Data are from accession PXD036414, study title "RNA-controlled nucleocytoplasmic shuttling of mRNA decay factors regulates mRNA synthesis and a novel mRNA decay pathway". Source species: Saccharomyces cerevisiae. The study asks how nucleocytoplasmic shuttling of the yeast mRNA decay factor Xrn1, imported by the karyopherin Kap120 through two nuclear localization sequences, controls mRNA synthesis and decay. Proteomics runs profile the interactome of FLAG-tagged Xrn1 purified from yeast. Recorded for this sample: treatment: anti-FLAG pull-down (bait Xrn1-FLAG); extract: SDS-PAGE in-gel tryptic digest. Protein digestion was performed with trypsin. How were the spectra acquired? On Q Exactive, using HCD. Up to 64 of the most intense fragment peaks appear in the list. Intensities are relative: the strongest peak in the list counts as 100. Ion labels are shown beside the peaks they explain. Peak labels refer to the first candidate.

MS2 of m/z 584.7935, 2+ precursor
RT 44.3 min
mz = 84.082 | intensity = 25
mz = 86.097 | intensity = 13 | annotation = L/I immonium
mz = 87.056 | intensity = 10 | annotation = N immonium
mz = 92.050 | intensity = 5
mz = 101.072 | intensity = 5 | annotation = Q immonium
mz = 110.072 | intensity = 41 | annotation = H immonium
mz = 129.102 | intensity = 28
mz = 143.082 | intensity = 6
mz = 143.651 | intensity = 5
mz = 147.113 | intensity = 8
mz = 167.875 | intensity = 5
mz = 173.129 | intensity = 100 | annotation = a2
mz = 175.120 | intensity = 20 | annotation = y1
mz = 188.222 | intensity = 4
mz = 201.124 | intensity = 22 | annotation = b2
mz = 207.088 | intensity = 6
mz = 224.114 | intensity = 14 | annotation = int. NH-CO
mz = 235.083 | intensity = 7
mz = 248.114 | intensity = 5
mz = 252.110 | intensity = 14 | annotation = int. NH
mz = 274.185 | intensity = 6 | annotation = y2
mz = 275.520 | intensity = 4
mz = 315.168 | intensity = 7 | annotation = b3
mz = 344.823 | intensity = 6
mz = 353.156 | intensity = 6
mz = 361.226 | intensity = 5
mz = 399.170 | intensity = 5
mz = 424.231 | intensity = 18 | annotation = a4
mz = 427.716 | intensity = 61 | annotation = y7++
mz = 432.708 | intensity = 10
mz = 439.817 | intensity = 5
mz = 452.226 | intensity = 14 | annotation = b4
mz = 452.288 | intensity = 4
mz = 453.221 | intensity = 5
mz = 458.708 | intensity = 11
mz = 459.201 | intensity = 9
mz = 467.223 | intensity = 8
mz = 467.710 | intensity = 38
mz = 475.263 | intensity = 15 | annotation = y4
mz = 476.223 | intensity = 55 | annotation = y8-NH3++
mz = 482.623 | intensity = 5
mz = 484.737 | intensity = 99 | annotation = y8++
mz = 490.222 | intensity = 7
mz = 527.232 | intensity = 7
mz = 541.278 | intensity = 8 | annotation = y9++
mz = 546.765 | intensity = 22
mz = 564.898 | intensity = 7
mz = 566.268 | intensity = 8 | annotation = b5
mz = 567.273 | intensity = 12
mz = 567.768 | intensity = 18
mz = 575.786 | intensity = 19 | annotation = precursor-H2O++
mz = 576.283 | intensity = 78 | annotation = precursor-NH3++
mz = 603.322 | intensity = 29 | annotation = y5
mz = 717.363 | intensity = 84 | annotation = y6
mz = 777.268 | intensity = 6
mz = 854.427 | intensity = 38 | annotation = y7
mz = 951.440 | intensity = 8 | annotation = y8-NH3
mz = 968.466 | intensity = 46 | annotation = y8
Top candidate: SINHNQNSVR, probability 99%
Calculated monoisotopic mass: 1167.5745 Da
Precursor mass error: -1.7 ppm
Explained intensity: 73%
Bonds covered: 8 of 9
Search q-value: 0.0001
Protein's organism: Saccharomyces cerevisiae
Measured neutral mass: 1167.572 Da
Residues whose order the peaks leave open: N7-S8